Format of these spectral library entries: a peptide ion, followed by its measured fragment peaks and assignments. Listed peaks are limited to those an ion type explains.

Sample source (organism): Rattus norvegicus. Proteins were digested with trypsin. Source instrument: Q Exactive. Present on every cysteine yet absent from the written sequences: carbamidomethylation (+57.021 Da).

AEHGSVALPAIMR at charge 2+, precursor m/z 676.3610
175.118	395	y1
195.086	330	HG internal
267.109	121	EH internal
282.119	99	HGS internal
320.135	220	b3-H2O
338.148	333	b3
395.168	133	b4
482.195	130	b5
567.323	102	y11-H2O++
570.309	117	y5-NH3
576.322	392	y11++
587.333	459	y5
652.310	116	b7
667.361	151	prec-H2O++
700.414	193	y6
771.451	571	y7
870.514	247	y8
957.559	372	y9
1014.577	999	y10
Estimated confidence: 99%

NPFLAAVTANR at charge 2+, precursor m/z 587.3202
120.080	587	immonium F
175.118	223	y1
184.108	67	a2
195.076	108	b2-NH3
201.122	103	VT internal
212.102	235	b2
217.134	145	PF-CO internal
233.163	186	FL-CO internal
245.130	168	PF internal
261.160	127	FL internal
272.133	52	y2-NH3
341.159	154	b3-H2O
342.141	261	b3-NH3
358.213	84	PFL internal
359.173	338	b3
455.226	56	b4-NH3
461.247	223	y4
560.310	251	y5
631.348	503	y6
702.389	999	y7
815.471	624	y8
962.553	224	y9
Estimated confidence: 99%

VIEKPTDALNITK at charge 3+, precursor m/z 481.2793
129.103	999	y1-H2O
130.087	127	y1-NH3
147.113	172	y1
171.113	66	PT-CO internal
185.165	552	a2
199.108	42	PT internal
213.159	83	b2
215.139	97	IT internal
228.135	63	LN internal
240.136	403	EK-H2O internal
243.132	53	IE internal
248.162	159	y2
258.144	58	EK internal
314.135	77	PTD internal
361.243	51	y3
385.173	89	PTDA internal
458.267	94	y4-NH3
475.292	114	y4
486.771	49	y9++
498.259	57	PTDAL internal
588.376	81	y5
659.402	62	y6
774.436	68	y7
875.490	86	y8
954.523	60	y9-H2O
972.522	459	y9
Estimated confidence: 99%

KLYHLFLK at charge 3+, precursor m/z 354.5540
120.081	999	immonium F
129.102	279	y1-H2O
130.086	217	y1-NH3
136.076	141	immonium Y
147.112	285	y1
225.159	44	b2-NH3
233.165	95	LF-CO internal
251.150	72	HL internal
260.197	97	y2
261.160	62	LF internal
273.135	38	YH-CO internal
301.131	77	YH internal
388.221	30	b3-NH3
398.217	41	HLF internal
407.264	91	y3
414.212	117	LYH internal
520.351	59	y4
525.285	76	b4-NH3
542.305	78	b4
657.408	67	y5
Estimated confidence: 99%

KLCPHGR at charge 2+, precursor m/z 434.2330
133.042	43	immonium C(cam)
175.118	129	y1
214.190	38	a2
224.176	90	b2-H2O
225.161	67	b2-NH3
232.139	122	y2
235.118	90	PH internal
242.185	67	b2
274.119	45	LC internal
313.645	33	y5++
352.174	102	y3-NH3
369.201	102	y3
374.218	36	a3
385.188	39	b3-NH3
402.215	74	b3
425.718	34	prec-NH3++
449.224	102	y4-NH3
466.250	999	y4
609.250	71	y5-NH3
626.278	941	y5
722.337	29	y6-NH3
Estimated confidence: 99%

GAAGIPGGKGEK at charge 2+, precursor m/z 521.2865
129.066	97	b2
129.102	240	y1-H2O
130.087	60	y1-NH3
147.113	89	y1
155.081	81	PG internal
186.124	71	GK internal
200.103	84	b3
212.103	77	PGG internal
229.129	106	a4
257.124	370	b4
268.165	90	GIP internal
333.177	45	y3
336.684	89	y7++
340.199	103	PGGK internal
342.214	244	a5
370.206	53	b5
526.260	116	PGGKGE internal
575.314	60	y6
654.354	67	y7-H2O
672.359	999	y7
842.482	49	y9
Estimated confidence: 95%